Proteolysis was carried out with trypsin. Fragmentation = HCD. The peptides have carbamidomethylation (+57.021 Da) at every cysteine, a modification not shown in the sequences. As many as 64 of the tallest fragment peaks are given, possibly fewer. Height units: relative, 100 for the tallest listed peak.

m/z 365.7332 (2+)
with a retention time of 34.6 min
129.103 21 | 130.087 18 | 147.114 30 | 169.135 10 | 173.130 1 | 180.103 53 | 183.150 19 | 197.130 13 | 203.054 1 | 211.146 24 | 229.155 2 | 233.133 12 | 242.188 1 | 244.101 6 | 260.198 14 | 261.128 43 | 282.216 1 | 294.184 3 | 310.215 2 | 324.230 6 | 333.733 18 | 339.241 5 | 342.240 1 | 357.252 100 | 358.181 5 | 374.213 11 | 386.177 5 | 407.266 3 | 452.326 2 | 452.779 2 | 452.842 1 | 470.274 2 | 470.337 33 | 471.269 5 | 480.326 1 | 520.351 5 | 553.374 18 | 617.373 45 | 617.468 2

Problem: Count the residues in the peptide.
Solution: The peptide has 6 residues.

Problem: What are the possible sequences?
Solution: IM[Oxidation]IPLK
Confidence: secure, 99%

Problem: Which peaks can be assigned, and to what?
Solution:
y1 147.114
y2 260.198
y3 357.252
y4 470.337
y5 617.373
b2 261.128
b3 374.213
b4 471.269
y1-H2O 129.103
y1-NH3 130.087
y2-H2O 242.188
y3-H2O 339.241
y4-H2O 452.326
y5-CH4SO 553.374
b2-CH4SO 197.130
b3-CH4SO 310.215
b4-CH4SO 407.266
b5-CH4SO 520.351
a2 233.133
p-CH4SO++ 333.733
internal-IP-CO 183.150
internal-IP 211.146
internal-IPL 324.230
internal-M[Oxidation]IP 358.181

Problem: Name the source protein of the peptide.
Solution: Protein NipSnap homolog 1 (NIPSNAP1, Q9BPW8), residues 274 to 279; the same sequence is also encoded elsewhere (other genes: 1).